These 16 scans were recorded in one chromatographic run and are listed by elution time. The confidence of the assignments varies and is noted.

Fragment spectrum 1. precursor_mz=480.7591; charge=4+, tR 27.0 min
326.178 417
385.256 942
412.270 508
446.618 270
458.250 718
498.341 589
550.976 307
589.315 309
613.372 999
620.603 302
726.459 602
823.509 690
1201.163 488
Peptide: GPDHPHEAQKPLDLPIR
How sure: 0.90
Competing matches: none in contention
Calculated monoisotopic mass: 1919.0013 Da
Matched intensity: 62%
From protein: Large ribosomal subunit protein uL13c (RPL13, Q9SYL9)
Protein positions: 217-233
Fragment matches: 385.26 = y3, 498.34 = y4, 613.37 = y5, 726.46 = y6, 823.51 = y7, 550.98 = y14(3+), 589.32 = y15(3+)

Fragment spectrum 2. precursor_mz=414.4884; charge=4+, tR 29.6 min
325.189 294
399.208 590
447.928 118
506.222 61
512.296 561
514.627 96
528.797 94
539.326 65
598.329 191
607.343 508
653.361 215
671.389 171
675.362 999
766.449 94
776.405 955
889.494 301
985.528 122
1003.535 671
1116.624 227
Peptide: IAEKPLNLTYIHSR
How sure: 0.99
Competing matches: none in contention
Calculated monoisotopic mass: 1653.9202 Da
Matched intensity: 94%
Fragment matches: 399.21 = y3, 512.30 = y4, 675.36 = y5, 776.41 = y6, 889.49 = y7, 1003.54 = y8, 1116.62 = y9, 607.34 = y10(2+), 671.39 = y11(2+), 447.93 = y11(3+), 514.63 = y13(3+), 539.33 = b5, 766.45 = b7, 985.53 = y8-H2O, 598.33 = y10-H2O(2+), 325.19 = int. PLN

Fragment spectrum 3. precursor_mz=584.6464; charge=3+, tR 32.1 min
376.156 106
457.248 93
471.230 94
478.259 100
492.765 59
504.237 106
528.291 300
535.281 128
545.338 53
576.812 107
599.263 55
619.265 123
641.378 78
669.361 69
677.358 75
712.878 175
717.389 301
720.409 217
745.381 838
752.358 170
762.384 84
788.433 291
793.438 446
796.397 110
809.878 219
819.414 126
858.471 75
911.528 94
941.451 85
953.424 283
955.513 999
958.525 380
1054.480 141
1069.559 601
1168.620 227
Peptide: LDVANAVNPLPKEEDK
How sure: 0.90
Competing matches: none in contention
Calculated monoisotopic mass: 1750.9101 Da
Matched intensity: 43%
Fragment matches: 745.38 = y6, 858.47 = y7, 955.51 = y8, 478.26 = y8(2+), 1069.56 = y9, 535.28 = y9(2+), 1168.62 = y10, 677.36 = y12(2+), 712.88 = y13(2+)

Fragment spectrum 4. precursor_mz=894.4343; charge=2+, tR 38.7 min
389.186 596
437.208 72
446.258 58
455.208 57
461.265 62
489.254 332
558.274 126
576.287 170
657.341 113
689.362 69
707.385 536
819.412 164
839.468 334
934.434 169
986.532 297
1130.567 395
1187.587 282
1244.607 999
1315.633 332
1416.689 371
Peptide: ELETAGGPVDLTDDLDK
How sure: 0.90
Competing matches: none in contention
Calculated monoisotopic mass: 1786.8473 Da
Matched intensity: 50%
Fragment matches: 819.41 = y7, 934.43 = y8, 1130.57 = y10, 1187.59 = y11, 1244.61 = y12, 1315.63 = y13, 1416.69 = y14, 455.21 = b4-H2O

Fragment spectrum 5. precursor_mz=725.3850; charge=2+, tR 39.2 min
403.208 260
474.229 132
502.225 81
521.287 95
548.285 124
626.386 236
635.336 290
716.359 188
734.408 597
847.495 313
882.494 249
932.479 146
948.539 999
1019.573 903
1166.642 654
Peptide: GPEFATIVNSVTSK
How sure: 0.99
Competing matches: none in contention
Calculated monoisotopic mass: 1448.7511 Da
Matched intensity: 78%
From protein: Triosephosphate isomerase, chloroplastic (TIM, Q9SKP6)
Protein positions: 298-311
Fragment matches: 521.29 = y5, 635.34 = y6, 734.41 = y7, 847.50 = y8, 948.54 = y9, 1019.57 = y10, 1166.64 = y11, 502.23 = b5, 716.36 = b7

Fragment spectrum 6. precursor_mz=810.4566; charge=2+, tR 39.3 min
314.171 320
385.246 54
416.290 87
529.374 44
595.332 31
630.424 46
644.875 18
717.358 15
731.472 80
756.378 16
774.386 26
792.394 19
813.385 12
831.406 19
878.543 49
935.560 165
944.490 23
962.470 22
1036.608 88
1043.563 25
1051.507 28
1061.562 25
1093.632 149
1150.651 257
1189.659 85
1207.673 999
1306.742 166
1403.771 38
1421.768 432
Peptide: VVDVGGGTGFTTLGIVK
How sure: 0.99
Competing matches: none in contention
Calculated monoisotopic mass: 1618.8930 Da
Matched intensity: 93%
Fragment matches: 416.29 = y4, 529.37 = y5, 630.42 = y6, 731.47 = y7, 878.54 = y8, 935.56 = y9, 1036.61 = y10, 1093.63 = y11, 1150.65 = y12, 1207.67 = y13, 1306.74 = y14, 1421.77 = y15, 314.17 = b3, 1189.66 = y13-H2O, 595.33 = y13-H2O(2+), 644.88 = y14-H2O(2+), 1403.77 = y15-H2O, 385.25 = int. TLGI

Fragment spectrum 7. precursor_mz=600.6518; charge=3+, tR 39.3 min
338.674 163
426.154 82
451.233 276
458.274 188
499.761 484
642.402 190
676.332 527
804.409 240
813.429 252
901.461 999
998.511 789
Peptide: EVLLSM[+15.9949]LPPGAPEQFR
How sure: 0.90
Competing matches: none in contention
Calculated monoisotopic mass: 1798.9288 Da
Matched intensity: 83%
Fragment matches: 676.33 = y5, 338.67 = y5(2+), 804.41 = y7, 901.46 = y8, 451.23 = y8(2+), 998.51 = y9, 499.76 = y9(2+)

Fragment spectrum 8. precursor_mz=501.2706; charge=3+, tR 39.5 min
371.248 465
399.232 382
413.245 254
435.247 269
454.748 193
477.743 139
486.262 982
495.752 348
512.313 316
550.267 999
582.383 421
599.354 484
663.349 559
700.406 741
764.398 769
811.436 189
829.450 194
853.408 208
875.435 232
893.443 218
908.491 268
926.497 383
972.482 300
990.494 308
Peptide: LIEGVPETLDM[+15.9949]LR
How sure: 0.99
Competing matches: none in contention
Calculated monoisotopic mass: 1500.7858 Da
Matched intensity: 66%
Fragment matches: 435.25 = y3, 550.27 = y4, 663.35 = y5, 764.40 = y6, 893.44 = y7, 990.49 = y8, 495.75 = y8(2+), 413.25 = b4, 512.31 = b5, 599.35 = y5-CH4SO, 700.41 = y6-CH4SO, 829.45 = y7-CH4SO, 875.44 = y7-H2O, 926.50 = y8-CH4SO, 972.48 = y8-H2O

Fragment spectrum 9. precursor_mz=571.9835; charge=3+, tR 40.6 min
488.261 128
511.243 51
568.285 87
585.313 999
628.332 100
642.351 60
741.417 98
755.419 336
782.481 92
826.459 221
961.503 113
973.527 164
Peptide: VASDGVVLFAGLPGQQR
How sure: 0.90
Competing matches: none in contention
Calculated monoisotopic mass: 1712.9210 Da
Matched intensity: 87%
From protein: Probable pectin methylesterase CGR2 (CGR2, Q9M2Y6)
Protein positions: 183-199
Fragment matches: 488.26 = y4, 585.31 = y5, 755.42 = y7, 826.46 = y8, 973.53 = y9, 628.33 = b7, 741.42 = b8, 568.29 = y5-NH3

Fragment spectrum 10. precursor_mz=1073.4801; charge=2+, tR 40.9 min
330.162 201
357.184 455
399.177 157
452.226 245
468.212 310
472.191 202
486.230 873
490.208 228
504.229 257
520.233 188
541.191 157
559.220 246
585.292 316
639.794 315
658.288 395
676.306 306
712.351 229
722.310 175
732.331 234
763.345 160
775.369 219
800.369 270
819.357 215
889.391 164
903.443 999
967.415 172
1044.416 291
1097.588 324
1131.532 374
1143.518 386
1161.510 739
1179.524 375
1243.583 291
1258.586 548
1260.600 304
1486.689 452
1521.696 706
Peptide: VETSSPMSSSSVVENLEYNS
How sure: 0.90
Competing matches: none in contention
Calculated monoisotopic mass: 2144.9420 Da
Matched intensity: 26%
Fragment matches: 330.16 = b3, 504.23 = b5, 732.33 = b7, 819.36 = b8, 1179.52 = b12, 1521.70 = b15, 722.31 = y6-NH3, 1161.51 = b12-H2O, 1260.60 = b13-H2O

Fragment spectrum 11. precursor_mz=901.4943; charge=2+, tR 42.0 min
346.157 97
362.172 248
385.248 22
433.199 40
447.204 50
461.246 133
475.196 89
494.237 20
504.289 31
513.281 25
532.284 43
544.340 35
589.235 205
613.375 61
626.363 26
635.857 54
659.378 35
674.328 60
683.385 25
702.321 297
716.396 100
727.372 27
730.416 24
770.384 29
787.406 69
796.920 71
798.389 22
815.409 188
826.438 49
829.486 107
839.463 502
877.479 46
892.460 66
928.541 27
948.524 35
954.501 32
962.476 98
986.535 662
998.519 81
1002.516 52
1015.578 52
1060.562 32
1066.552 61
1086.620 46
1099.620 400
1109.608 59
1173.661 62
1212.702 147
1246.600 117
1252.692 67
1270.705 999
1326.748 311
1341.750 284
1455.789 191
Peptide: DVFVAPSASVIGDVQIGK
How sure: 0.99
Competing matches: none in contention
Calculated monoisotopic mass: 1800.9622 Da
Matched intensity: 35%
From protein: Gamma carbonic anhydrase 2, mitochondrial (GAMMACA2, Q9C6B3)
Protein positions: 58-75
Fragment matches: 544.34 = y5, 659.38 = y6, 716.40 = y7, 829.49 = y8, 928.54 = y9, 1015.58 = y10, 1086.62 = y11, 1173.66 = y12, 1270.71 = y13, 635.86 = y13(2+), 1341.75 = y14, 362.17 = b3, 461.25 = b4, 532.28 = b5, 787.41 = b8, 1252.69 = y13-H2O

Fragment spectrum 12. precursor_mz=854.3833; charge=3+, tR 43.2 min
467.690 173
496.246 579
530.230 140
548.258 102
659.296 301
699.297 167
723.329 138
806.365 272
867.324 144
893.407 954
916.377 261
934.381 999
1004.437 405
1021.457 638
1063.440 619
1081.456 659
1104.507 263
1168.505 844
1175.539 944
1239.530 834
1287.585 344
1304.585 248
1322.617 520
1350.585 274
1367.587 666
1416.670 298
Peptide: TIGEM[+15.9949]EQEFLQAM[+15.9949]QSFYYEGK
How sure: 0.99
Competing matches: none in contention
Calculated monoisotopic mass: 2560.1138 Da
Matched intensity: 89%
Fragment matches: 496.25 = y4, 659.30 = y5, 806.37 = y6, 893.41 = y7, 1021.46 = y8, 1168.51 = y9, 1239.53 = y10, 1367.59 = y11, 934.38 = b8, 1081.46 = b9, 1322.62 = b11, 1004.44 = y8-NH3, 1175.54 = y10-CH4SO, 1350.59 = y11-NH3, 1416.67 = y12-CH4SO, 530.23 = b5-H2O, 916.38 = b8-H2O, 1063.44 = b9-H2O, 1304.59 = b11-H2O

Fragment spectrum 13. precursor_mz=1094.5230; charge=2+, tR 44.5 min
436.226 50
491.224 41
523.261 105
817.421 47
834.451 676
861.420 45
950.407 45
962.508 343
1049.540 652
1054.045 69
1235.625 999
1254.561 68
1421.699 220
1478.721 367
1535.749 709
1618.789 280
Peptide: VTSFAM[+15.9949]GGWWSGAPTLSFNR
How sure: 0.90
Competing matches: none in contention
Calculated monoisotopic mass: 2187.0208 Da
Matched intensity: 94%
Fragment matches: 436.23 = y3, 523.26 = y4, 834.45 = y7, 962.51 = y9, 1049.54 = y10, 1235.63 = y11, 1421.70 = y12, 1478.72 = y13, 1535.75 = y14, 817.42 = y7-NH3, 1618.79 = y15-CH4SO

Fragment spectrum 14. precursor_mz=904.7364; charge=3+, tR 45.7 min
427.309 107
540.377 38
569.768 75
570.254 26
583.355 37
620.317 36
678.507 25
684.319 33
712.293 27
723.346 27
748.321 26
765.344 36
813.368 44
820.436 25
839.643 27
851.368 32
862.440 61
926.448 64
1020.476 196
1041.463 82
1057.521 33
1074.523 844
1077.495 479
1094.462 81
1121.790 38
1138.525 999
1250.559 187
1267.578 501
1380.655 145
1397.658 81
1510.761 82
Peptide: FDSSTNLEEAFM[+15.9949]SVPDLETM[+15.9949]NFR
How sure: 0.90
Competing matches: none in contention
Calculated monoisotopic mass: 2711.1731 Da
Matched intensity: 52%
Fragment matches: 684.32 = y5, 813.37 = y6, 926.45 = y7, 1041.46 = y8, 1138.53 = y9, 569.77 = y9(2+), 765.34 = b7, 1094.46 = b10, 620.32 = y5-CH4SO, 1074.52 = y9-CH4SO, 748.32 = b7-NH3

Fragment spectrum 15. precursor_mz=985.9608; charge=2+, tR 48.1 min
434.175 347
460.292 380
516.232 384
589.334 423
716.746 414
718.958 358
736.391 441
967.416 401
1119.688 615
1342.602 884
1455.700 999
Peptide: GLTDELGAEAM[+15.9949]MFEALEK
How sure: 0.35
Competing matches: GLTDELGAEAMM[+15.9949]FEALEK - 0.25; something unlisted - 0.40
These differ only in where the modification sits.
Fragment matches, taking the likeliest candidate: 736.39 = y6, 1342.60 = y12, 1455.70 = y13, 516.23 = b5

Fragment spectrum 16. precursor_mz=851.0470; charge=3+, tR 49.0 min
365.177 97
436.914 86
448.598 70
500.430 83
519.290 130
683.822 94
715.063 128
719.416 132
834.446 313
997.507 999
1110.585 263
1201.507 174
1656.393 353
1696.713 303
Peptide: DDGETVGM[+15.9949]ESEGFAIYDSLMQLK
How sure: 0.60
Competing matches: something unlisted - 0.40
Fragment matches: 519.29 = y4, 719.42 = y6, 834.45 = y7, 997.51 = y8, 1110.59 = y9

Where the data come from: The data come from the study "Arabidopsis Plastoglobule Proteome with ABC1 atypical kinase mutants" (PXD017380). Origin (species): Arabidopsis thaliana. The study asks how loss of ABC1 atypical kinases changes the protein composition of chloroplast plastoglobules and thylakoids in Arabidopsis. Wild type and null mutants abc1k1, abc1k3 and abc1k6 were grown on soil, and plastoglobule and thylakoid proteins were separated on two gels (biological replicates). Each lane was cut into gel slices and analysed by label-free LC-MS/MS. The sample: strain: Col-0; time: 2.5 weeks growth; medium: soil, 16 hour photoperiod. Proteins were subjected to digestion with trypsin. Run on Q Exactive.